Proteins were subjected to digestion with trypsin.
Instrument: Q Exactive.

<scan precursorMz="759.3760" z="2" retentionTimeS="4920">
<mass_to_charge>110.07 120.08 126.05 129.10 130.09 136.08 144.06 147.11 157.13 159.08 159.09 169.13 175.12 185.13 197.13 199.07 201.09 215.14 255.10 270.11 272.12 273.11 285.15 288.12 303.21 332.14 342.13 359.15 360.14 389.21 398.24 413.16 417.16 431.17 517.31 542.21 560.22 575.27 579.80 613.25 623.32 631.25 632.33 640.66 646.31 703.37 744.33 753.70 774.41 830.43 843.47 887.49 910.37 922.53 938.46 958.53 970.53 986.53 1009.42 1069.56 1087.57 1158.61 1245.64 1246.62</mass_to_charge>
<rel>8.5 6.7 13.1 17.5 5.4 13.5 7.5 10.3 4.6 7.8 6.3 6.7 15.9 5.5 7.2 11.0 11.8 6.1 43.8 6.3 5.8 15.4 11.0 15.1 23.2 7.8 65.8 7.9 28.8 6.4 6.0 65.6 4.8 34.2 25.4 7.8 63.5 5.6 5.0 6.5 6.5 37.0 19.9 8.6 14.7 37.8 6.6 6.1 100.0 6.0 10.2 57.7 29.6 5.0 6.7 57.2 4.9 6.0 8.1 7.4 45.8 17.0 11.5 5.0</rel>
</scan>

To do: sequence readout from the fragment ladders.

The 2+ precursor at m/z 759.3760 corresponds to a neutral mass of 1516.737 Da.

From a start of water plus a proton (19.018), the y ions read from the C-terminal end:
y1 147.11: +128.09 = K
y2 303.21: +156.10 = R
y4 517.31: +214.10 = possibly D + V (order not shown)
y5 632.33: +115.02 = D
y6 703.37: +71.04 = A
y7 774.41: +71.04 = A
y8 887.49: +113.08 = L/I
y9 958.53: +71.04 = A
y10 1087.57: +129.04 = E
y11 1158.61: +71.04 = A
y12 1245.64: +87.03 = S
From the last y ion to the whole peptide (MH+): 272.10 = an unread stretch

Stepping through the b ions from the N-terminus, beginning from a proton (1.007):
b1 144.06: +143.05 = T with the terminal +42.01
b2 273.11: +129.05 = E
b3 360.14: +87.03 = S
b4 431.17: +71.03 = A
b5 560.22: +129.05 = E
b6 631.25: +71.03 = A
b7 744.33: +113.08 = L/I

Result: [+42.0106]-TESAEALAAD<214.10>RK, incomplete where a mass is shown. Mass does not tell L from I, so L stands for either.

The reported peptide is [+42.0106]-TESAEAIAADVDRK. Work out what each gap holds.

214.10 = VD (calculated 214.095)
Calculated mass 1516.737 Da; observed 1516.737 Da.

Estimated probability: 99%
Fragment annotation: y7 (774.41); b3-H2O (342.13); b4-H2O (413.16); b5 (560.22); y8 (887.49); y9 (958.53); y10 (1087.57); b2-H2O (255.10); y6 (703.37); b6 (631.25); b4 (431.17); b3 (360.14); y4 (517.31); y2 (303.21); y5 (632.33); y1-H2O (129.10); y11 (1158.61); b2 (273.11); int ESA (288.12); int AE (201.09); y12 (1245.64); y1 (147.11); int SAEA (359.15); b5-H2O (542.21); a3 (332.14); int SA (159.08); b1 (144.06); y10-H2O (1069.56); b7 (744.33); y12 2+ (623.32); b6-H2O (613.25); int ESA-H2O (270.11); int AEA (272.12); int AI (185.13); y1-NH3 (130.09); y11 2+ (579.80); int ESAE (417.16); int AI-CO (157.13)